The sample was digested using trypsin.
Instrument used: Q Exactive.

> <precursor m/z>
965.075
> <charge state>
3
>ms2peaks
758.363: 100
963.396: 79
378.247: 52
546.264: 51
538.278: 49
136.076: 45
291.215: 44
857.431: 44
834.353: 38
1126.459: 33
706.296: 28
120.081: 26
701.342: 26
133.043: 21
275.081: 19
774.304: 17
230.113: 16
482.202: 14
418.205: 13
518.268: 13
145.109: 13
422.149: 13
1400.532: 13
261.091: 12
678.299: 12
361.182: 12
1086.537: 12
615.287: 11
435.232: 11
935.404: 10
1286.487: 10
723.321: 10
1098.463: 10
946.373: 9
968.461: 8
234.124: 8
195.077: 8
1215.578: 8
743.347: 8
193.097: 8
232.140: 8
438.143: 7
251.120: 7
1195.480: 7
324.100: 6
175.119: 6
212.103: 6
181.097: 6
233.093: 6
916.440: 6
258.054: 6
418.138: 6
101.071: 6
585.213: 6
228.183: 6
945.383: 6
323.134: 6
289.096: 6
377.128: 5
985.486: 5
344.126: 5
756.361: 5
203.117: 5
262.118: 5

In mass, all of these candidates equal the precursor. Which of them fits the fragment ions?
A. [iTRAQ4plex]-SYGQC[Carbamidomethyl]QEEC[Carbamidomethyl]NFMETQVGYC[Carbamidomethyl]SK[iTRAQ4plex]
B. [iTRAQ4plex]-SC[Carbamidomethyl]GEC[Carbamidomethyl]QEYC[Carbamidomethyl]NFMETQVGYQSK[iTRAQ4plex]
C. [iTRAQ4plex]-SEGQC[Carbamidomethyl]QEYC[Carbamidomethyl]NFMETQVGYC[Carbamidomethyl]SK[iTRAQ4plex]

It is C, [iTRAQ4plex]-SEGQC[Carbamidomethyl]QEYC[Carbamidomethyl]NFMETQVGYC[Carbamidomethyl]SK[iTRAQ4plex]. Ion types: b and y; matched: 13 for A, 3 for B and 19 for C.

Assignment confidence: confident, 99%
Peak assignments:
ion	m/z
Imm-Q	101.071
Imm-F	120.081
Imm-C(cam)	133.043
Imm-Y	136.076
tag ion	145.109
int TQ-18	212.103
int TQ	230.113
b1	232.140
int NF-28	234.124
int ME	261.091
int NF	262.118
int C[Carbamidomethyl]N	275.081
int QC[Carbamidomethyl]	289.096
y1	291.215
int YC[Carbamidomethyl]	324.100
b2	361.182
y2	378.247
int C[Carbamidomethyl]QE	418.138
b3	418.205
int C[Carbamidomethyl]NF	422.149
int YC[Carbamidomethyl]N	438.143
a4	518.268
y3	538.278
b4	546.264
int YC[Carbamidomethyl]NF	585.213
a5	678.299
y4	701.342
b5	706.296
y5	758.363
b6	834.353
y6	857.431
a7	935.404
b7-18	945.383
b7-17	946.373
b7	963.396
y7-17	968.461
y7	985.486
y8	1086.537
a8	1098.463
b8	1126.459
y9	1215.578
b9	1286.487
b10	1400.532